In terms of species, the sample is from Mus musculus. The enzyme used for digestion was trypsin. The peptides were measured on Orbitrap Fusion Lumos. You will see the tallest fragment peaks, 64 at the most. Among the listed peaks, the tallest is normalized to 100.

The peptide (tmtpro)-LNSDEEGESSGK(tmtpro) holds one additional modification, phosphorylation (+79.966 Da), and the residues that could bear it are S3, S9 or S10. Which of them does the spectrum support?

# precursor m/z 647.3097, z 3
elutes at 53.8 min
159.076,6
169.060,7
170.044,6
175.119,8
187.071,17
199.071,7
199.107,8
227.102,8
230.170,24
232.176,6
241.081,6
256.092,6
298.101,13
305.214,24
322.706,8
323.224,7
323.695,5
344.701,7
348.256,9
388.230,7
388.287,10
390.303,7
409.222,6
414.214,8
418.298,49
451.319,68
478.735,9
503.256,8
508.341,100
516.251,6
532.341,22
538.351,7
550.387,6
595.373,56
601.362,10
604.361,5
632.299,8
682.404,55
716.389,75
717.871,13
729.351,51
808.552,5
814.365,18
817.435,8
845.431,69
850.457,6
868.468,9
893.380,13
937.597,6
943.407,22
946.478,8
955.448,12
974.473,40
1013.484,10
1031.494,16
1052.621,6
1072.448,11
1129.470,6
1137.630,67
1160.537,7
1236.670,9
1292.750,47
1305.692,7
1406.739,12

Localization to S3 is in line with y4 at 682.404, b4 at 814.365 and b5 at 943.407; localization to S9 is not. The ion evidence from y3 at 595.373, y4 at 682.404 and b5 at 943.407 matches a modified S3 and not a modification on S10. Result: site S3, (tmtpro)-LNS(ph)DEEGESSGK(tmtpro).

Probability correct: 0.99
Peak labels: 159.076 = internal EG-CO; 169.060 = internal EG-H2O; 187.071 = internal EG; 305.214 = tag ion; 390.303 = a1; 418.298 = b1; 451.319 = y1; 508.341 = y2; 532.341 = b2; 595.373 = y3; 601.362 = b3-H3PO4; 682.404 = y4; 716.389 = b4-H3PO4; 814.365 = b4; 845.431 = b5-H3PO4; 850.457 = y6-H2O; 868.468 = y6; 943.407 = b5; 974.473 = b6-H3PO4; 1031.494 = b7-H3PO4; 1072.448 = b6; 1129.470 = b7; 1160.537 = b8-H3PO4